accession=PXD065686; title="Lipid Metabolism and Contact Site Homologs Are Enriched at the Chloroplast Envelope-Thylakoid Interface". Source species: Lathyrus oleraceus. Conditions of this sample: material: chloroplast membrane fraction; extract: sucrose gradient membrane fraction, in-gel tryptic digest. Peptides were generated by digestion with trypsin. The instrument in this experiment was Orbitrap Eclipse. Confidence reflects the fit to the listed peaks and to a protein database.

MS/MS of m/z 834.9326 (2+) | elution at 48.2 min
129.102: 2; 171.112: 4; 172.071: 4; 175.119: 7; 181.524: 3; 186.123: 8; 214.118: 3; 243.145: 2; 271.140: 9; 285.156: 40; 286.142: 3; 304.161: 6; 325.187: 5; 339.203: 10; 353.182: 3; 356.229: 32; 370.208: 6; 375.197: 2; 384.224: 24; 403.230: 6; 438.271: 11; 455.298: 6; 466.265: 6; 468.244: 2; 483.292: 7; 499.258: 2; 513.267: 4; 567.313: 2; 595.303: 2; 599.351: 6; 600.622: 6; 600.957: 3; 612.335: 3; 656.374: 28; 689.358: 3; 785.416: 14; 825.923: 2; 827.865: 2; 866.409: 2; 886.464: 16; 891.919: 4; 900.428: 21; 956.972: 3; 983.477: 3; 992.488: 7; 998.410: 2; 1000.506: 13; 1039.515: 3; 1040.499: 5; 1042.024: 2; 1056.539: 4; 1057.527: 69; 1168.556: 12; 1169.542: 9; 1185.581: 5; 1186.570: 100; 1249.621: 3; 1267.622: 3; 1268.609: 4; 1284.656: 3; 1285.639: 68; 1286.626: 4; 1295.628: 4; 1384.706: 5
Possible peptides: {"LGNVVEGNTEGPVVQ[Deamidated]R": "99%"}
Mods: deamidation on Q15; Elemental formula: C70H117N21O26; Theoretical neutral mass: 1667.8479 Da; Precursor error: +1.7 ppm; Intensity explained: 81%; Cleavages seen: 13 of 15
Fragment annotation:
b2: 171.112
GN internal: 172.071
y1: 175.119
NV-CO internal: 186.123
NV internal: 214.118
GNV internal: 271.140
b3: 285.156
VEG internal: 286.142
y2: 304.161
a4: 356.229
GNVV internal: 370.208
b4: 384.224
y3: 403.230
a5: 455.298
b5-NH3: 466.265
b5: 483.292
b6-NH3: 595.303
y5: 599.351
b6: 612.335
y6: 656.374
y7: 785.416
p-H2O 2+: 825.923
y8: 886.464
y9-NH3: 983.477
y9: 1000.506
y10-H2O: 1039.515
y10-NH3: 1040.499
y10: 1057.527
y11-H2O: 1168.556
y11-NH3: 1169.542
y11: 1186.570
y12-H2O: 1267.622
y12-NH3: 1268.609
y12: 1285.639
y13: 1384.706